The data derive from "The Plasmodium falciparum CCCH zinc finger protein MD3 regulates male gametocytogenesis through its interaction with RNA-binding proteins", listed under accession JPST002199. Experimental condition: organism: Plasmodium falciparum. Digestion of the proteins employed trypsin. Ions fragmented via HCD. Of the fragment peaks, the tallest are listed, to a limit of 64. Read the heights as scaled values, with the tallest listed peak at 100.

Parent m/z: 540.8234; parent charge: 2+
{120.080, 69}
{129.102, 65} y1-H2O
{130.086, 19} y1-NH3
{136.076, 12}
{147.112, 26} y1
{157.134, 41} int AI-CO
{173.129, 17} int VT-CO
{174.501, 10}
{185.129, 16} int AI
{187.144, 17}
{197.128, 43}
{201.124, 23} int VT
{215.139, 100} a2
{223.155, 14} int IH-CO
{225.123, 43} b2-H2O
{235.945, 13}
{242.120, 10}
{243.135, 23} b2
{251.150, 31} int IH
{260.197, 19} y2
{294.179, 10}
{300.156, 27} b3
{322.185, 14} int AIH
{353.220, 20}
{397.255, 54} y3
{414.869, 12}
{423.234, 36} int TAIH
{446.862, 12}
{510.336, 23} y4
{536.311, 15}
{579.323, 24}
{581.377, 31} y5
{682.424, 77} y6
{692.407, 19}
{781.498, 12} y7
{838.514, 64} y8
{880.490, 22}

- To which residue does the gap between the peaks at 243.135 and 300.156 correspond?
  The difference is 57.021, which corresponds to glycine (G), residue mass 57.021.

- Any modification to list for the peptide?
  No, none to report.

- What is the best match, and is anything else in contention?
  ELGVTAIHIK (confidence 0.99)

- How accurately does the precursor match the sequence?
  The deviation from the calculated m/z of 540.8242 is -1.5 ppm.

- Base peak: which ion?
  The ion at m/z 215.139 is a2, corresponding to the first 2 residues (EL), charge 1+, minus CO.

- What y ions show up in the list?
  y1, y2, y3, y4, y5, y6, y7 and y8.

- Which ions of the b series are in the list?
  b2 and b3.